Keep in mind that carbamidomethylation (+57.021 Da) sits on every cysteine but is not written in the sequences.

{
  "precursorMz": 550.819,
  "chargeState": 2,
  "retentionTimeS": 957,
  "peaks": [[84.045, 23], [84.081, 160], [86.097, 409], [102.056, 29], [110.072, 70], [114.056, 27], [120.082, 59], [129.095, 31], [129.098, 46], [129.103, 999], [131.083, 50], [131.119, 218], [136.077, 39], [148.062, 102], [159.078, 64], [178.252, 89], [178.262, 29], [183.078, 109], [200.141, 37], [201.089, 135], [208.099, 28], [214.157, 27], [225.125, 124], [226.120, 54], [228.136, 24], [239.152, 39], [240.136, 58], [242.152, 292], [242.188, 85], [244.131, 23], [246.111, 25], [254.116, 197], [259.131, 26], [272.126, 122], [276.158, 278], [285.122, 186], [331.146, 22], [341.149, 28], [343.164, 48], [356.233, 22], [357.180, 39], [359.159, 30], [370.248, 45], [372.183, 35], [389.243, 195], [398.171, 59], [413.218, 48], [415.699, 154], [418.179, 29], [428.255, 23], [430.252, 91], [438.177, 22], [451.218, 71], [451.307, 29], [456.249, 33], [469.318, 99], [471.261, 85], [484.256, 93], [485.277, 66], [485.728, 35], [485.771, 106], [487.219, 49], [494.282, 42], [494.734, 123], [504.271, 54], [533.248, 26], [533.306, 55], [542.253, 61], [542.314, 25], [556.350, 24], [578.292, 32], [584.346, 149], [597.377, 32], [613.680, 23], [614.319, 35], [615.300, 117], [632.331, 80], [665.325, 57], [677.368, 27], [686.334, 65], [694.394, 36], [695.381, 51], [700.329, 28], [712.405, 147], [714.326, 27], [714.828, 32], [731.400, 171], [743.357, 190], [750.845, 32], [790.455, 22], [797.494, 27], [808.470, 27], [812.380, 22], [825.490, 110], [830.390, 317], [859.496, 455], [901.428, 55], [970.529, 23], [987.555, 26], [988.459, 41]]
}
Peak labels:
- y1, 148.062
- y2, 276.158
- y3, 389.243
- y4, 504.271
- y5, 632.331
- y6, 731.400
- y7, 859.496
- y7^2, 430.252
- y8, 987.555
- y8^2, 494.282
- b2, 242.152
- b3, 370.248
- b4, 469.318
- b5, 597.377
- b6, 712.405
- b7, 825.490
- y2-NH3, 259.131
- y5-H2O, 614.319
- y5-NH3, 615.300
- y8-NH3, 970.529
- y8-H2O^2, 485.277
- y8-NH3^2, 485.771
- b2-NH3, 225.125
- b4-H2O, 451.307
- b6-H2O, 694.394
- b6-NH3, 695.381
- b7-NH3, 808.470
- a2, 214.157
- a7, 797.494
- precursor-NH3^2, 542.314
- int(VQD), 343.164
- int(QKV), 356.233
- int(QDI), 357.180
- int(VQDI), 456.249
- int(KVQD), 471.261
- imm. E-H2O, 84.045
- imm. K-NH3, 84.081
- imm. L/I, 86.097
- imm. E, 102.056
What it could be:
1. LQKVQDIKE	99%
Formula: C48H85N13O16 | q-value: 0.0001 | Protein: Probable ribosome biogenesis protein RLP24 (RSL24D1, Q9UHA3) | Location: 118-126 | Species: Homo sapiens | Neutral mass: 1099.623 Da

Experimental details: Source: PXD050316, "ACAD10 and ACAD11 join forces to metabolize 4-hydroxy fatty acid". The sample was taken from Homo sapiens. The sample: material: cell lysate affinity pull-down; extract: anti-HA pull-down. The digesting enzyme was Glu-C. Measured on Orbitrap Fusion Lumos (HCD).